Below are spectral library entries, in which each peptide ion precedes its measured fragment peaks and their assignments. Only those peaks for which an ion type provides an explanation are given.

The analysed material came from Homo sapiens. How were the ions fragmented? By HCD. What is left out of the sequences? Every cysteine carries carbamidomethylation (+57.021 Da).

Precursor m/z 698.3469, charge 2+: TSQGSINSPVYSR
• 161.093 → 13 [a2],
• 171.077 → 8 [b2-H2O],
• 175.120 → 11 [y1],
• 186.088 → 7 [internal QG],
• 189.088 → 18 [b2],
• 202.083 → 3 [internal NS],
• 216.099 → 16 [internal SQ],
• 255.110 → 9 [internal SQG-H2O],
• 262.152 → 12 [y2],
• 273.120 → 8 [internal SQG],
• 299.135 → 14 [b3-H2O],
• 374.167 → 9 [b4],
• 443.188 → 7 [b5-H2O],
• 461.198 → 3 [b5],
• 556.273 → 8 [b6-H2O],
• 595.303 → 39 [y11-H2O 2+],
• 604.311 → 11 [y11 2+],
• 621.339 → 61 [y5],
• 708.369 → 43 [y6],
• 804.404 → 3 [y7-H2O],
• 805.389 → 4 [y7-NH3],
• 822.413 → 100 [y7],
• 918.480 → 3 [y8-NH3],
• 935.498 → 52 [y8],
• 1022.531 → 32 [y9],
• 1062.534 → 8 [y10-NH3],
• 1079.553 → 97 [y10],
• 1190.583 → 9 [y11-NH3],
• 1207.604 → 14 [y11]
Match probability: 0.99

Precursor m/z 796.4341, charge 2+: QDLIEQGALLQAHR
• 110.072 → 8 [imm(H)],
• 175.120 → 34 [y1],
• 226.084 → 23 [b2-H2O],
• 227.067 → 7 [b2-NH3],
• 243.135 → 8 [internal IE],
• 244.094 → 51 [b2],
• 312.178 → 24 [y2],
• 329.180 → 6 [a3],
• 339.168 → 28 [b3-H2O],
• 340.155 → 11 [b3-NH3],
• 357.179 → 75 [b3],
• 383.216 → 12 [y3],
• 452.250 → 7 [b4-H2O],
• 453.237 → 6 [b4-NH3],
• 494.253 → 7 [y4-NH3],
• 511.276 → 28 [y4],
• 624.360 → 28 [y5],
• 737.446 → 32 [y6],
• 808.476 → 17 [y7],
• 865.505 → 84 [y8],
• 976.545 → 10 [y9-NH3],
• 993.569 → 53 [y9],
• 1104.600 → 10 [y10-H2O],
• 1105.585 → 8 [y10-NH3],
• 1122.608 → 100 [y10],
• 1235.703 → 29 [y11]
Match probability: 0.99